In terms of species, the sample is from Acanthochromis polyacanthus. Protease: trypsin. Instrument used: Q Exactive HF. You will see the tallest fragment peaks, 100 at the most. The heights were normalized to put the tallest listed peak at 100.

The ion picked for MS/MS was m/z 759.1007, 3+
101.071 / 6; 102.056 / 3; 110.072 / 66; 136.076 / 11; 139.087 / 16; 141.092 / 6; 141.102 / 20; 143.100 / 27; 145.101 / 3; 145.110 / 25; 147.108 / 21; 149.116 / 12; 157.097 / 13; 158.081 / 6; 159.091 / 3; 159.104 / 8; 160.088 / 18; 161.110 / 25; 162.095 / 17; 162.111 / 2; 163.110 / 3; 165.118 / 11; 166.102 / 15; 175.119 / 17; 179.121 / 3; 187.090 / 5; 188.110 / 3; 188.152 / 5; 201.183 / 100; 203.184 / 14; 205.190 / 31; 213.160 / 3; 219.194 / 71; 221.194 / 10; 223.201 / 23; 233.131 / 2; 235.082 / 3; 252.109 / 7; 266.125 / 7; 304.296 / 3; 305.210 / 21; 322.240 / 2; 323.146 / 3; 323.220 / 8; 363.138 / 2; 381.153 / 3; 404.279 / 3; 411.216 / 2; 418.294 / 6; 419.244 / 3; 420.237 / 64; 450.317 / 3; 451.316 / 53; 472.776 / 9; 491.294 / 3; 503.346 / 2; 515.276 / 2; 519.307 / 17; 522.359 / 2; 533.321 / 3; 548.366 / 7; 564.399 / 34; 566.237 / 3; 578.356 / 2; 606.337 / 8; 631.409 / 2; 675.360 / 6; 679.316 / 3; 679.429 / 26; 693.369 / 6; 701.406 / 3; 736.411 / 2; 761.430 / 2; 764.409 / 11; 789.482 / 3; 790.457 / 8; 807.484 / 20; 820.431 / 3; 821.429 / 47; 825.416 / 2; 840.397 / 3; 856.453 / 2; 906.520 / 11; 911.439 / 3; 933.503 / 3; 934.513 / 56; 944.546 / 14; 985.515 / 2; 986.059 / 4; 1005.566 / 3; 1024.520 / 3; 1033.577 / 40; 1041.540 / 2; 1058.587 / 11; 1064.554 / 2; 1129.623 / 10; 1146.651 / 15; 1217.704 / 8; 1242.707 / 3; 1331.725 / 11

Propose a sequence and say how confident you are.
1. (+304.21)-DVSSAGLVIANHQDIK(+304.21) (prob. 99%)

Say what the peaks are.
101.071: Q immonium
110.072: H immonium
213.160: internal LV
252.109: internal NH
266.125: internal HQ
305.210: whole tag
323.146: internal ANH
381.153: internal HQD
420.237: b1+
451.316: y1+
472.776: y5++
519.307: b2+
564.399: y2+
606.337: b3+
675.360: b4-H2O+
679.429: y3+
693.369: b4+
736.411: a5+
764.409: b5+
789.482: y4-H2O+
790.457: y4-NH3+
807.484: y4+
821.429: b6+
856.453: b14++
906.520: a7+
934.513: b7+
944.546: y5+
1033.577: b8+
1058.587: y6+
1129.623: y7+
1146.651: b9+
1217.704: b10+
1242.707: y8+
1331.725: b11+

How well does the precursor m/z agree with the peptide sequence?
Computed m/z 759.1004, giving +0.4 ppm error.

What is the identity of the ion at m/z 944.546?
It is y5+ at m/z 944.546: the last 5 residues (HQDIK), charge 1+.